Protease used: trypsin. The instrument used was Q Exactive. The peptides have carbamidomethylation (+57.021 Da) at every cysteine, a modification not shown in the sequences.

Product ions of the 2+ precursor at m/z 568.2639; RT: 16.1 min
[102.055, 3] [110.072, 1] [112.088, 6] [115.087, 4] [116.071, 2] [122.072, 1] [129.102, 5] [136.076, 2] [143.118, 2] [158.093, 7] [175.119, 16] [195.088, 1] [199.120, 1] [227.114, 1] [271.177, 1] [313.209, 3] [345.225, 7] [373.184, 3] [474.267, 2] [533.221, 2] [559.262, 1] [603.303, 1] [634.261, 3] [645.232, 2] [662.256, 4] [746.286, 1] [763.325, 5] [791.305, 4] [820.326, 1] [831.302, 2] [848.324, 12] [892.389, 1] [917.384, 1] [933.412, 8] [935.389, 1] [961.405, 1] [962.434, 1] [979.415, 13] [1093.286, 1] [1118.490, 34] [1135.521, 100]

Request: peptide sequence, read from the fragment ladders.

The neutral mass calculated from the precursor m/z 568.2639 and charge 2+ is 1134.513 Da.

The y-ion series, read from the C-terminus, with a start of 19.018 (water plus a proton):
y1 175.119: +156.101 = R
y3 345.225: +170.106 = tentatively A + V, or G + L/I, order unknown
y4 474.267: +129.042 = E
y(n) 892.389: +418.122 = residues not identified by this step
y(n) 979.415: +87.026 = S
Delta mass, final y ion to intact peptide (MH+): 156.11 = R

b ladder from the N-terminus, baseline proton = 1.007:
b(n) 373.184: +372.177 = maybe W + W
b(n) 533.221: +160.037 = C(+57.02)
b(n) 662.256: +129.035 = E
b(n) 791.305: +129.049 = E
b(n) 848.324: +57.019 = G
b(n) 961.405: +113.081 = L/I
The whole peptide (MH+ - H2O) lies 156.10 above the last b ion, matching R

Across the two ladders, b 373.184 to the complement of y 892.389: 129.05 = E

This spectrum was matched to RSECEEGLR, which has a computed mass of 1134.509 Da. The mass differences alone cannot distinguish L from I.

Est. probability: 0.99
Identified fragments:
- imm(E), 102.055
- imm(R-NH3), 112.088
- y1-NH3, 158.093
- y1, 175.119
- b2-NH3, 227.114
- y2-NH3, 271.177
- y3, 345.225
- b3, 373.184
- y4, 474.267
- b4, 533.221
- precursor-H2O(2+), 559.262
- a5, 634.261
- b5-NH3, 645.232
- b5, 662.256
- b6, 791.305
- a7, 820.326
- b7-NH3, 831.302
- b7, 848.324
- y7, 892.389
- a8, 933.412
- b8, 961.405
- y8, 979.415
- precursor, 1135.521